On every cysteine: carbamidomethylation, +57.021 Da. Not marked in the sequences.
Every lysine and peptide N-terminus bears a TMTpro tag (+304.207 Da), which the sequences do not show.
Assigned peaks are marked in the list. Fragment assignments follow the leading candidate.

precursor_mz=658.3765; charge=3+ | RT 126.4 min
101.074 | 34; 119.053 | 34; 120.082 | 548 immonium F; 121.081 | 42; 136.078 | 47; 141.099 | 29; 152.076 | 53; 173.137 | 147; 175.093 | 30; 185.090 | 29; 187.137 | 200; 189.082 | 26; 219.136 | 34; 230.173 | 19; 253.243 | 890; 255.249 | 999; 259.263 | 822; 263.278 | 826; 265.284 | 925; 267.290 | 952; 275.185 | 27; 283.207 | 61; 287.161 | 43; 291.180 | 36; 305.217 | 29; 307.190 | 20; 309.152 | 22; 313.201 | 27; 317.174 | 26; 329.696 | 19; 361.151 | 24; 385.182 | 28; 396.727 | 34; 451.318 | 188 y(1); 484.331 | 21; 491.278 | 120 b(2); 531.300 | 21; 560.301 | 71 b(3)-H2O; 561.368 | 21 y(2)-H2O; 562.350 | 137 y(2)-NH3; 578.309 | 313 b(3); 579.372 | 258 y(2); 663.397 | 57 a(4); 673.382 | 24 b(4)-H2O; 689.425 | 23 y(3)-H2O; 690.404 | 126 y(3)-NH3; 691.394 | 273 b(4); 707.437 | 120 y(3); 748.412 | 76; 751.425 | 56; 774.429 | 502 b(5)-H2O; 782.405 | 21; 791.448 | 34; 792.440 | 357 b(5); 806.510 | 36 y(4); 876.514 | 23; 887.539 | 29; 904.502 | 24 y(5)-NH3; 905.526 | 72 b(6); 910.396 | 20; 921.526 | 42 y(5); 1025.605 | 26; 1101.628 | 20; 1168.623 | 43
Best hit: ADSITLFDVQQK (99%)
Chemical formula: C76[13C]14H147N17[15N]4O27; Bonds covered: 10 of 11; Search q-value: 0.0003; From protein: Coatomer subunit alpha (Copa, G3H7Y0); Position in protein: 469-480; Taxon: Cricetulus griseus; Peptide ends: one end was not made by the enzyme; Order not fixed by the main ion series: A1-D2

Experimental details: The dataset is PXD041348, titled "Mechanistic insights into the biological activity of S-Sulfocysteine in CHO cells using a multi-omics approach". organism=Cricetulus griseus. The enzyme used for digestion was trypsin. Recorded on timsTOF Pro.